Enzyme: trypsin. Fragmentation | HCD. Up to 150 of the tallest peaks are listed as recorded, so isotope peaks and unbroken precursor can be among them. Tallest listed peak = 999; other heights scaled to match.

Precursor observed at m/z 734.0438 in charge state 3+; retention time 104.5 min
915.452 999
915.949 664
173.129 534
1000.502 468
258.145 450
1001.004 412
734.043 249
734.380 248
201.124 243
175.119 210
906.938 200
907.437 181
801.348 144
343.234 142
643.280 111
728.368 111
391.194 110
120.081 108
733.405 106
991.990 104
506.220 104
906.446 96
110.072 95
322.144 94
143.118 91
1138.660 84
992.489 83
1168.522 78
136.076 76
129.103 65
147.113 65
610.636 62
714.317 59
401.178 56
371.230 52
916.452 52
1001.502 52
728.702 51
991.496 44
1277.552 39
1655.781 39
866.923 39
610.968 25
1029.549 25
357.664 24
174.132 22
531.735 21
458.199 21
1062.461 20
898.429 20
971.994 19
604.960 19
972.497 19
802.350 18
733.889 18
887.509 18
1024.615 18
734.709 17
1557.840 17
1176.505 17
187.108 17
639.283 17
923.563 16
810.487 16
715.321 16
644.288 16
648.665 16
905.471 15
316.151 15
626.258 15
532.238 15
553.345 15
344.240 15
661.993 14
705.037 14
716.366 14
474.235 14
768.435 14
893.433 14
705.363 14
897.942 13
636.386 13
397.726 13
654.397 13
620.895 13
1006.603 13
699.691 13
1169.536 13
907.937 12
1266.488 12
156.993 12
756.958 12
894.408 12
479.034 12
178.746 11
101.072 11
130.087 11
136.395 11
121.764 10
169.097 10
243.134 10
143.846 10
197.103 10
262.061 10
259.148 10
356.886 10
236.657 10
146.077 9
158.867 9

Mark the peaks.
110.07 immonium H
120.08 immonium F
173.13 a2
174.13 a2 iso1
175.12 y1
201.12 b2
258.15 b3
259.15 b3 iso1
322.14 y5++
343.23 a4
344.24 a4 iso1
357.66 y6++
371.23 b4
391.19 y3
401.18 y7++
458.20 y8++
506.22 y4
531.74 y9++
532.24 y9++ iso1
553.35 internal PSRVI
626.26 y5-NH3
639.28 y11++
643.28 y5
644.29 y5 iso1
654.40 internal PSRVIT
705.04 y19+++
714.32 y6
715.32 y6 iso1
728.37 parent-NH3+++
728.70 parent-NH3+++ iso1
734.04 parent+++
734.38 parent+++ iso1
734.71 parent+++ iso2
801.35 y7
802.35 y7 iso1
810.49 b8
866.92 y15++
905.47 b17++
906.45 y16-H2O++
906.94 y16-NH3++
907.44 y16-NH3++ iso1
907.94 y16-NH3++ iso2
915.45 y16++
915.95 y16++ iso1
916.45 y16++ iso2
923.56 b9
971.99 y17++
972.50 y17++ iso1
991.50 y18-H2O++
991.99 y18-NH3++
992.49 y18-NH3++ iso1
1000.50 y18++
1001.00 y18++ iso1
1001.50 y18++ iso2
1006.60 b10-H2O
1024.62 b10
1062.46 y9
1138.66 b11
1176.51 y10
1277.55 y11
1557.84 b15

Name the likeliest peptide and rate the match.
SLGIPSRVITNFNSAHDTDR
How sure: 99%